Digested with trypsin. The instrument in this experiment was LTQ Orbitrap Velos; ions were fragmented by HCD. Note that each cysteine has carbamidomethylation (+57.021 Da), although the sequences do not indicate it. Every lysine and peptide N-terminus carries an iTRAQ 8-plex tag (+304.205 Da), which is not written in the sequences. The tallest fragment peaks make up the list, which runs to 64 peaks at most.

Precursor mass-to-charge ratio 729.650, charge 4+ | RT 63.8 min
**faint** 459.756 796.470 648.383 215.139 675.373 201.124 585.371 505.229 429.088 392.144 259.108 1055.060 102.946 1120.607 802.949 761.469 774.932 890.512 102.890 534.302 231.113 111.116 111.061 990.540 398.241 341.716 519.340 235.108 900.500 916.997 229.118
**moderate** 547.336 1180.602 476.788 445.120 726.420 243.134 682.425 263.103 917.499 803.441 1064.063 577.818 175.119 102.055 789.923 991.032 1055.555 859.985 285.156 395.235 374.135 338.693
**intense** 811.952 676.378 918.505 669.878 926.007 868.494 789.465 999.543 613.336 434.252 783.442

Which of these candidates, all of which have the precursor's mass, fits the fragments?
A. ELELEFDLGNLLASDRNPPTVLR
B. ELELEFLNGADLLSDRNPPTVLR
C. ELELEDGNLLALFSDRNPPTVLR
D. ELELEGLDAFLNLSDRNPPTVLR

Option: A; peptide: ELELEFDLGNLLASDRNPPTVLR. The matched b and y ions number 24 for A, 17 for B, 16 for C and 16 for D.

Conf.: 99%
Fragment annotation: 175.119 (y1 +R) | 585.371 (y5) | 682.425 (y6 +P) | 341.716 (y6^2) | 796.470 (y7 +N) | 476.788 (y8^2 +R) | 534.302 (y9^2 +D) | 577.818 (y10^2 +S) | 613.336 (y11^2 +A) | 669.878 (y12^2 +L) | 726.420 (y13^2 +L) | 783.442 (y14^2 +N) | 811.952 (y15^2 +G) | 868.494 (y16^2 +L) | 926.007 (y17^2 +D) | 999.543 (y18^2 +F) | 1064.063 (y19^2 +E) | 1120.607 (y20^2 +L) | 434.252 (b1 +E) | 547.336 (b2 +L) | 676.378 (b3 +E) | 789.465 (b4 +L) | 918.505 (b5 +E) | 1180.602 (b7 +FD) | 774.932 (y14-17^2) | 802.949 (y15-18^2) | 803.441 (y15-17^2) | 859.985 (y16-17^2) | 916.997 (y17-18^2) | 917.499 (y17-17^2) | 990.540 (y18-18^2) | 991.032 (y18-17^2) | 1055.060 (y19-18^2) | 1055.555 (y19-17^2) | 900.500 (b5-18) | 519.340 (a2) | 648.383 (a3) | 761.469 (a4) | 890.512 (a5) | 201.124 (int. TV) | 215.139 (int. LE-28) | 229.118 (int. DL) | 235.108 (int. FD-28) | 243.134 (int. LE) | 263.103 (int. FD) | 285.156 (int. LGN) | 374.135 (int. EFD-18) | 392.144 (int. EFD) | 395.235 (int. PPTV) | 398.241 (int. LGNL) | 505.229 (int. LEFD) | 102.055 (imm. E)